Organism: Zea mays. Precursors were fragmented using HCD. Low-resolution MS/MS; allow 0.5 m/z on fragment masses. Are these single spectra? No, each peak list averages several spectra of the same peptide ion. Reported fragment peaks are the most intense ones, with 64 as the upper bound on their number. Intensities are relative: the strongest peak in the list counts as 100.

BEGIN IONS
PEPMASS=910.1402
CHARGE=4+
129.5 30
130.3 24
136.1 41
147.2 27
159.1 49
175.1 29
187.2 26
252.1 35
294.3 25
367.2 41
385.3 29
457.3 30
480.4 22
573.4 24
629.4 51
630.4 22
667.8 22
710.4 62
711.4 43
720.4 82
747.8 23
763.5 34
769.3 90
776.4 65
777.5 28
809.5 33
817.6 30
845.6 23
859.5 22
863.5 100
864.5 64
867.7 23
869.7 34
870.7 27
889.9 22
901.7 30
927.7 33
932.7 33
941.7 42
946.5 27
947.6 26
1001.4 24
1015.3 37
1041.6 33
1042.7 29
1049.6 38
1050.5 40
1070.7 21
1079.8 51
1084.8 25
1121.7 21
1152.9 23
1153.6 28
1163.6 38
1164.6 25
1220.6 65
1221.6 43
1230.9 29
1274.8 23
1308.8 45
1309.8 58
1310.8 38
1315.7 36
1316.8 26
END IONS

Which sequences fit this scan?
HNDLDDVGNDTYHHTFFEM(+15.99)LGNWSFGDYFK (confidence 0.99)

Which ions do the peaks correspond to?
136.1 [imm Y], 147.2 [y1], 159.1 [imm W], 252.1 [b2], 294.3 [y2], 367.2 [b3], 457.3 [y3], 480.4 [b4], 629.4 [y5], 630.4 [y5 iso1], 710.4 [b6], 720.4 [b18³⁺], 769.3 [b19³⁺], 776.4 [y6], 777.5 [y6 iso1], 809.5 [b7], 817.6 [b14²⁺], 863.5 [y7], 864.5 [y7 iso1], 941.7 [b16²⁺], 1015.3 [b17²⁺ or y25³⁺], 1049.6 [y8], 1070.7 [b18-H2O²⁺], 1079.8 [b18²⁺], 1152.9 [b19²⁺], 1163.6 [y9], 1164.6 [y9 iso1], 1220.6 [y10]